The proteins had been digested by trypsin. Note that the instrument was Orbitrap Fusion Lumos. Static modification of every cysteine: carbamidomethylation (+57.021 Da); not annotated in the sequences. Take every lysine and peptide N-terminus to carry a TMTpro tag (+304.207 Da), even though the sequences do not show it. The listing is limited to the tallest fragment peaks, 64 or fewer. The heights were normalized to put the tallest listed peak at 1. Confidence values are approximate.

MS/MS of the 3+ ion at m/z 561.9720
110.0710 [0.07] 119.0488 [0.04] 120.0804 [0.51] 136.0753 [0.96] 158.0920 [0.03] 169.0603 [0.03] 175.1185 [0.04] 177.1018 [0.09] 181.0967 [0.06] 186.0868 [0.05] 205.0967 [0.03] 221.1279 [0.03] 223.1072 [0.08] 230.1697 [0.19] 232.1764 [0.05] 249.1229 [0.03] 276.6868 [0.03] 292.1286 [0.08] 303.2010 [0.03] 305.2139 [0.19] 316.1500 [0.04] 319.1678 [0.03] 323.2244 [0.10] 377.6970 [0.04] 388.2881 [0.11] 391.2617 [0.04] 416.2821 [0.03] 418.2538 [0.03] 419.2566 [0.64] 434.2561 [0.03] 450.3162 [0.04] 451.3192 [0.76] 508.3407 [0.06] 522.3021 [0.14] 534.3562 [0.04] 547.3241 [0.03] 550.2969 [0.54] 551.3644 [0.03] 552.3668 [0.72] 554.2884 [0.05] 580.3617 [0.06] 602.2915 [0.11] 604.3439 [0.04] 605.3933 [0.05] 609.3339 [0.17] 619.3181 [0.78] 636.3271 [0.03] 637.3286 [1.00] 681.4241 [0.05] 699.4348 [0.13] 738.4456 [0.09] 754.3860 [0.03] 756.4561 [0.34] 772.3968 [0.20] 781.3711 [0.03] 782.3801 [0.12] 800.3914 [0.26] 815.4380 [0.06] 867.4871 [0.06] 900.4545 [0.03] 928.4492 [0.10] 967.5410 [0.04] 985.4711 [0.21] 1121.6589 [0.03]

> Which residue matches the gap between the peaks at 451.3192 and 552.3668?
Observed 101.0476, residue mass 101.0477, matched to threonine (T).

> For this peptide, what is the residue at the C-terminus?
Lysine, symbol K.

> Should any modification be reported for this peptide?
None to report.

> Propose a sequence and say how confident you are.
NMSYQGFTK (prob. 99%)

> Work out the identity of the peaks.
Imm-F: 120.0804
Imm-Y: 136.0753
internal QG-CO: 158.0920
internal GF-CO: 177.1018
internal QG: 186.0868
internal GF: 205.0967
internal FT-CO: 221.1279
internal FT: 249.1229
y2++: 276.6868
internal YQ: 292.1286
whole tag: 305.2139
a1: 391.2617
b1: 419.2566
y1: 451.3192
a2: 522.3021
y2-H2O: 534.3562
b2: 550.2969
y2: 552.3668
a3: 609.3339
b3-H2O: 619.3181
b3: 637.3286
y3-H2O: 681.4241
y3: 699.4348
y4-H2O: 738.4456
y4: 756.4561
a4: 772.3968
b4-H2O: 782.3801
b4: 800.3914
y5-NH3: 867.4871
a5: 900.4545
b5: 928.4492
b6: 985.4711